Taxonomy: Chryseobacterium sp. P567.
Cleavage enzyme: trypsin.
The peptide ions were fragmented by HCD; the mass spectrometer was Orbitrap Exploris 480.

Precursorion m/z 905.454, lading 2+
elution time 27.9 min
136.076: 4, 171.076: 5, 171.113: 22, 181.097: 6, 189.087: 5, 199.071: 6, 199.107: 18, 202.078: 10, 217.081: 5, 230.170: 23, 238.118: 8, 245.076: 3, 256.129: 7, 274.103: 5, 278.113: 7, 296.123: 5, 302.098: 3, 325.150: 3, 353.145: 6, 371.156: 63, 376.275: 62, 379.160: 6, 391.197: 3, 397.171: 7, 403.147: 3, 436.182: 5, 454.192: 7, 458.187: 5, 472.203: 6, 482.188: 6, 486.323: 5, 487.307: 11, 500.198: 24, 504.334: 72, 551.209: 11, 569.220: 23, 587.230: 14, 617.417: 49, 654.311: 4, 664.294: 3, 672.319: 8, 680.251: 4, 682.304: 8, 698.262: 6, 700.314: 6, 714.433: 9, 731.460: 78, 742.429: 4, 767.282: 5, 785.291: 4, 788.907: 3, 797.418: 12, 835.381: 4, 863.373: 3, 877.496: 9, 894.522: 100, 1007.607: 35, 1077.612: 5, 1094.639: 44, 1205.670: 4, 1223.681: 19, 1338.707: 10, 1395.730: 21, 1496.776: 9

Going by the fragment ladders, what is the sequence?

The precursor, m/z 905.454 with charge state 2+, has neutral mass 1808.893 Da.

From a start of water plus a proton (19.018), the y ions read from the C-terminal end:
y1 376.275: +357.257 = K(+229.16)
y2 504.334: +128.059 = Q
y3 617.417: +113.083 = L/I
y4 731.460: +114.043 = N
y5 894.522: +163.062 = Y
y6 1007.607: +113.085 = L/I
y7 1094.639: +87.032 = S
y8 1223.681: +129.042 = E
y9 1338.707: +115.026 = D
y10 1395.730: +57.023 = G
y11 1496.776: +101.046 = T
Taking the last y ion from MH+ leaves 313.12 = a stretch that the mass alone does not identify

b series, N-terminal residue first, counted from a proton (1.007):
b2 217.081: +216.074 = maybe D + T, or E + S; order not shown
b(n) 472.203: +255.122 = a stretch that the mass alone does not identify
b(n) 587.230: +115.027 = D

Across the two ladders, b 217.081 to the complement of y 1496.776: 97.05 = P

Reading, N- to C-terminus: (216.074 Da)PTGDESLYNLQK(tmt) (unresolved stretches are given as masses). Mass does not tell L from I, so L stands for either.

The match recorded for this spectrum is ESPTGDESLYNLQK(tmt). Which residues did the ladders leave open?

216.074: ES, 216.075 by calculation
Its calculated mass is 1808.900 Da, and the precursor gives 1808.893.

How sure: firm
Peak labels:
136.08 imm Y
171.11 internal-PT-CO
181.10 internal-PT-H2O
189.09 a2
199.07 b2-H2O
199.11 internal-PT
217.08 b2
230.17 cleaved tag
238.12 internal-PTG-H2O
245.08 internal-DE
256.13 internal-PTG
274.10 internal-TGD
278.11 internal-YN
296.12 b3-H2O
302.10 internal-GDE
371.16 internal-PTGD
376.28 y1
391.20 internal-LYN
397.17 b4-H2O
403.15 internal-TGDE
454.19 b5-H2O
472.20 b5
486.32 y2-H2O
487.31 y2-NH3
500.20 internal-PTGDE
504.33 y2
569.22 b6-H2O
587.23 b6
617.42 y3
698.26 b7-H2O
714.43 y4-NH3
731.46 y4
785.29 b8-H2O
788.91 y12-NH3^2
797.42 y12^2
877.50 y5-NH3
894.52 y5
1007.61 y6
1077.61 y7-NH3
1094.64 y7
1205.67 y8-H2O
1223.68 y8
1338.71 y9
1395.73 y10
1496.78 y11